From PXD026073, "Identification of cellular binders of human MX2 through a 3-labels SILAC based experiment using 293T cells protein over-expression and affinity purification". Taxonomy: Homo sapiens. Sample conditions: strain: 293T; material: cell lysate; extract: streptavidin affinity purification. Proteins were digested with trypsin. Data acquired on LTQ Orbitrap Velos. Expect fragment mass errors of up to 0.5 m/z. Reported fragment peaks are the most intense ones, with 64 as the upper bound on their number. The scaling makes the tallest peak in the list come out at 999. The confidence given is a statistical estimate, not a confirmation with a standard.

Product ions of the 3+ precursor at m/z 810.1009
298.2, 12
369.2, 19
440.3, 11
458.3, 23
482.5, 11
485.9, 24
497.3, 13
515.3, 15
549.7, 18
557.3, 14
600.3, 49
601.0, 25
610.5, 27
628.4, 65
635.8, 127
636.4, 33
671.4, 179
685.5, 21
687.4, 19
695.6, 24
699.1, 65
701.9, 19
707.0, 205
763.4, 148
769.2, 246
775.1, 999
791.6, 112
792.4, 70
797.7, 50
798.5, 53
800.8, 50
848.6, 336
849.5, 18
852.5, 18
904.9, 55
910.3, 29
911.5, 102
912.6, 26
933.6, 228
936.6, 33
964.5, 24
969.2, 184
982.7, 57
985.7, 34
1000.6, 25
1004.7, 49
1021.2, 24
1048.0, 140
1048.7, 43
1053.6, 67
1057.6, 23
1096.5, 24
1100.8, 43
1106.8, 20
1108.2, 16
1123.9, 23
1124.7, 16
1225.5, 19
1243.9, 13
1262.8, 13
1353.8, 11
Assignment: DLSAAGIGLLAAATQSLSM(cam)PASLGR (prob. 0.60) / something else (prob. 0.40)
Neutral mass: 2427.281 Da
Ions assigned: 1048.0 [y_22-18(2+)]; 911.5 [b_10]; 1053.6 [b_12]; 628.4 [b_7]; 982.7 [b_11]; 798.5 [b_9]; 600.3 [y_6]; 1100.8 [y_23(2+)]; 610.5 [b_7-18]; 912.6 [b_10 iso1]; 964.5 [b_11-18]; 458.3 [b_5]; 685.5 [b_8]; 1353.8 [b_15]